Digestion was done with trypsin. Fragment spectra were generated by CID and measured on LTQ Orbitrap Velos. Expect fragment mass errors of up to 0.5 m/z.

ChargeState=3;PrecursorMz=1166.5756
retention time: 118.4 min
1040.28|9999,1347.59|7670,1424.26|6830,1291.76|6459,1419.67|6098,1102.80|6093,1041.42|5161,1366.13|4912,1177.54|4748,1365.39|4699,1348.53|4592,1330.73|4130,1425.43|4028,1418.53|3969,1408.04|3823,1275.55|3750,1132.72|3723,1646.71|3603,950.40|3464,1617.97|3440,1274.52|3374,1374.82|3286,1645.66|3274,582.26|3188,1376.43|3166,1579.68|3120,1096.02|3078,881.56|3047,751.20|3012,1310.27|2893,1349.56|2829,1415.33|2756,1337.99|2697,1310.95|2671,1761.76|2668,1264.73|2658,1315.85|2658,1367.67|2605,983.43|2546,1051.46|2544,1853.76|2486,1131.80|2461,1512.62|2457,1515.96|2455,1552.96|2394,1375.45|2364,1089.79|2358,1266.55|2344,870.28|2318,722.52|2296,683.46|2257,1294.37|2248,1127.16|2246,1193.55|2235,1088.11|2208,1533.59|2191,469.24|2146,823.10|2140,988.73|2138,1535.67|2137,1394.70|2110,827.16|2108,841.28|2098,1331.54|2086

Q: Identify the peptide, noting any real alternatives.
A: {"K[Label:13C(6)15N(2)]EEQEVQATLESEEVDLNAGLHGNWTLENAK[Label:13C(6)15N(2)]": 0.99}

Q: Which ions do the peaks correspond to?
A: 1040.28 -> b18²⁺ or y9 | 1347.59 -> y12 | 1102.80 -> y20²⁺ | 1177.54 -> y10 | 1348.53 -> y12 M+1 | 1418.53 -> y13 | 1408.04 -> b25²⁺ | 1275.55 -> b11-H2O | 1646.71 -> y15 M+1 | 950.40 -> b8 | 1274.52 -> y23²⁺ | 1645.66 -> y15 | 582.26 -> y5 | 1579.68 -> b28²⁺ | 751.20 -> b6 | 1310.27 -> y24²⁺ | 983.43 -> y8 | 1051.46 -> b9 | 683.46 -> y6 | 469.24 -> y4

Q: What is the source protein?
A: ATP-dependent RNA helicase A (DHX9, Q08211), residues 152 to 182.

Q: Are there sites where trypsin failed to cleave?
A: Zero.

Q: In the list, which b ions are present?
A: b6, b8, b9, b25 and b28.